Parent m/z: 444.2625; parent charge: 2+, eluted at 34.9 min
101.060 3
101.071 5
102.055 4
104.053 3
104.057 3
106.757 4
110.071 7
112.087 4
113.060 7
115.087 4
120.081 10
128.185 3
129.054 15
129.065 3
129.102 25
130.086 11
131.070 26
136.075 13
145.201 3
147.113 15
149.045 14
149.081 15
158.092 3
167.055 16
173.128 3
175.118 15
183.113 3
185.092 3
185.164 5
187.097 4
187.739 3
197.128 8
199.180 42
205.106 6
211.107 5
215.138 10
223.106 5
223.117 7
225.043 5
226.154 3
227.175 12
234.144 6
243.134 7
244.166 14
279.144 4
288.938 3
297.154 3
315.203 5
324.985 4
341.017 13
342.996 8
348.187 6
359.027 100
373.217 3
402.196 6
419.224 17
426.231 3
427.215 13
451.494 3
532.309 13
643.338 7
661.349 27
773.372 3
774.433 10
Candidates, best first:
  LLEIANSK: 99%
Modifications: none
Formula: C39H70N10O13
Error: -2.2 ppm
Intensity explained: 32%
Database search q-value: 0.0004
Residues whose order the peaks leave open: none
Marked peaks:
  199.180 a2
  661.349 y6
  129.102 y1-H2O
  419.224 y4
  147.113 y1
  532.309 y5
  227.175 b2
  130.086 y1-NH3
  774.433 y7
  643.338 y6-H2O
  348.187 y3
  402.196 y4-NH3
  234.144 y2
  102.055 immonium E

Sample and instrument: organism=Mus musculus. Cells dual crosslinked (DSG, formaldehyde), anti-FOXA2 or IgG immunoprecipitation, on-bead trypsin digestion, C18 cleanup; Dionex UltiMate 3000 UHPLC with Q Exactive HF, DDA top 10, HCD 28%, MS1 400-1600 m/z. Experimental condition: strain: Fh1-/- clone 1 cell line; material: cells; genotype: Fh1 knockout; time: 48 hours culture; extract: RIME immunoprecipitation, on-bead tryptic digest. Proteolytic enzyme: trypsin. Acquisition: HCD on Q Exactive HF.